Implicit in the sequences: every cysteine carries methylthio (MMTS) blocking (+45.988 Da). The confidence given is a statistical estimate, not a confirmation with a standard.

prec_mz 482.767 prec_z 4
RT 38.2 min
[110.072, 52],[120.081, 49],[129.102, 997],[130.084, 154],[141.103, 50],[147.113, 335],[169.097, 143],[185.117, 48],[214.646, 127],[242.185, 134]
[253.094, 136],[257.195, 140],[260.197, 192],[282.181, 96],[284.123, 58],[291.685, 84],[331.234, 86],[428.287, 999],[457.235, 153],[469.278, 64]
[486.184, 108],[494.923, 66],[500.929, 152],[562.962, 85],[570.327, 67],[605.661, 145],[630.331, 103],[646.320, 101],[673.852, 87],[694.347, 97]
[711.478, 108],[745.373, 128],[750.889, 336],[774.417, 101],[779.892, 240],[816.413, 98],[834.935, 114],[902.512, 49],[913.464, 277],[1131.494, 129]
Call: LKKPDTGFKPADSDPAIK
Reliability: near certain
Formula: C87H142N22O27; Share of listed intensity explained: 86%; Backbone bonds with an ion: 11 of 17; Protein match: Uncharacterized protein (POCTA_138.1.T0090058, A0A8S1SCR8); Location: 4113-4130; Measured neutral mass: 1927.039 Da
Ions assigned:
[110.072, 52] [unknown],[120.081, 49] [immonium F],[129.102, 997] [y1-H2O],[130.084, 154] [y1-NH3],[141.103, 50] [internal PA-CO],[147.113, 335] [y1],[169.097, 143] [internal PA],[185.117, 48] [unknown],[214.646, 127] [y4(2+)],[242.185, 134] [b2]
[253.094, 136] [unknown],[257.195, 140] [internal KK],[260.197, 192] [y2],[282.181, 96] [internal PAI],[284.123, 58] [internal PAD],[291.685, 84] [b5(2+)],[331.234, 86] [y3],[428.287, 999] [y4],[457.235, 153] [y9(2+)],[469.278, 64] [internal KKPD]
[486.184, 108] [internal PADSD],[494.923, 66] [unknown],[500.929, 152] [b14(3+)],[562.962, 85] [y16(3+)],[570.327, 67] [unknown],[605.661, 145] [y17(3+)],[630.331, 103] [unknown],[646.320, 101] [internal PDTGFK],[673.852, 87] [y13(2+)],[694.347, 97] [unknown]
[711.478, 108] [unknown],[745.373, 128] [y7],[750.889, 336] [b14(2+)],[774.417, 101] [unknown],[779.892, 240] [y15(2+)],[816.413, 98] [y8],[834.935, 114] [b16(2+)],[902.512, 49] [unknown],[913.464, 277] [y9],[1131.494, 129] [unknown]

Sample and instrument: Species sampled: Paramecium triaurelia. Sample details: strain: 51; material: whole cells; time: about 1.5 h before onset of autogamy; extract: anti-FLAG immunoprecipitation. Protease: trypsin. These spectra were measured on LTQ Orbitrap Elite.